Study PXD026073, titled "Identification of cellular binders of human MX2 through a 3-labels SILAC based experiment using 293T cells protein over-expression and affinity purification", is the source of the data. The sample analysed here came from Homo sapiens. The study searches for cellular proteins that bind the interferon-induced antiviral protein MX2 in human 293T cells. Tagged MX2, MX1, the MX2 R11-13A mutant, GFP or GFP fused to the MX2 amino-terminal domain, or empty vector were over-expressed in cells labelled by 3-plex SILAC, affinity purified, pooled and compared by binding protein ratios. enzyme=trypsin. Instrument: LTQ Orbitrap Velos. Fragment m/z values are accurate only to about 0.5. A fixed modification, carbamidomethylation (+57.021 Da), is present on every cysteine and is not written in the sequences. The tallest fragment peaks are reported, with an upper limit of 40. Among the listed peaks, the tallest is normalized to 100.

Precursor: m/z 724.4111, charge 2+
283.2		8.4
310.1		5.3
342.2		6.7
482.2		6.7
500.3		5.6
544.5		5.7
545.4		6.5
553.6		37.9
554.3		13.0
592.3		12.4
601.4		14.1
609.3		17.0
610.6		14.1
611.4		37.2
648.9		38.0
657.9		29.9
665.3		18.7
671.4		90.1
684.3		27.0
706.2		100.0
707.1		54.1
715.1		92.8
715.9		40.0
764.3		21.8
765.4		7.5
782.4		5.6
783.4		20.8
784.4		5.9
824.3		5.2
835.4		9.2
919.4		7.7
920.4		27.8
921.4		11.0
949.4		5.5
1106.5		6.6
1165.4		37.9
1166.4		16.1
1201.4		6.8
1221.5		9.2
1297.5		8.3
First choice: ILDWHVANTDK[Label:2H(4)]K[Label:2H(4)] - 99%
Modifications: a SILAC label on K11 and a SILAC label on K12 | Chemical formula: C65H94[2H]8N18O19 | Error: +0.4 ppm | Explained intensity: 47% | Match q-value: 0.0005 | Taxon: Homo sapiens | Measured neutral mass: 1446.808 Da | Order taken from the database: T9-D10
Interpreted peaks: y2 = 283.2; b3 = 342.2; y4-NH3 = 482.2; a4 = 500.3; y9^2+ = 553.6; y10^2+ = 611.4; b5 = 665.3; y6 = 684.3; parent-H2O^2+ = 715.1; b6 = 764.3; y7 = 783.4; y7 isotope = 784.4; b7 = 835.4; y8 = 920.4; y8 isotope = 921.4; b8 = 949.4; y9 = 1106.5; b10 = 1165.4; b10 isotope = 1166.4; y10 = 1221.5; b11 = 1297.5